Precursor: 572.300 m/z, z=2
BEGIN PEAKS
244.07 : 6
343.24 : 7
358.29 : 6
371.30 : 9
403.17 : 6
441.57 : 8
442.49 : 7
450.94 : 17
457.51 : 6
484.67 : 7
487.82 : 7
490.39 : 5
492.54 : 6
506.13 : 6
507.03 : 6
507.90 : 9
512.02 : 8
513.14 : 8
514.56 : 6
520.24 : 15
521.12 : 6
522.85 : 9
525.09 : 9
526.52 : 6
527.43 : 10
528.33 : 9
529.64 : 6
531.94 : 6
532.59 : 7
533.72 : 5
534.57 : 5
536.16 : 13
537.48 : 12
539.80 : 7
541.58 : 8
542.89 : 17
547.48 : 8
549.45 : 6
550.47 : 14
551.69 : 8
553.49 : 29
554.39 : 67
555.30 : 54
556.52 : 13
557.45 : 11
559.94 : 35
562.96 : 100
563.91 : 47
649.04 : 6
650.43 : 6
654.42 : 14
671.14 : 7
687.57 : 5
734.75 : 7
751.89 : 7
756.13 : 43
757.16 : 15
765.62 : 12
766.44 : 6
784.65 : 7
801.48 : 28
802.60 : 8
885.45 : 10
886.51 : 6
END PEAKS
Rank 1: NEVFTHLQR
ID confidence: 90%
Mods: none | Cleavages seen: 4 of 8 | Measured neutral mass: 1142.585 Da
Interpreted peaks: precursor-18(2+) at 562.96, y4 at 553.49, y6 at 801.48, y7(2+) at 450.94, y5 at 654.42, y6 M+1 at 802.60, b3 at 343.24, b2 at 244.07, b4 at 490.39

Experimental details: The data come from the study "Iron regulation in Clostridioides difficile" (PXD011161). The sample material stems from Clostridioides difficile 050-P50-2011. The study examines how Clostridioides difficile adapts to iron limitation and what role the ferric uptake regulator Fur plays, using transcriptomics, proteomics and metabolomics. Wild type and a fur mutant were grown in minimal medium with low (0.2 µM) or high (15 µM) iron and harvested in exponential phase. Sample conditions: material: cells (cytoplasmic proteome); genotype: wild type; treatment: low iron; dose: 0.2 µM iron; time: exponential growth phase; medium: Clostridium difficile minimal medium (CDMM). Digestion enzyme: trypsin. Fragment spectra were generated by CID and measured on LTQ Orbitrap Elite. Low-resolution MS/MS; allow 0.5 m/z on fragment masses.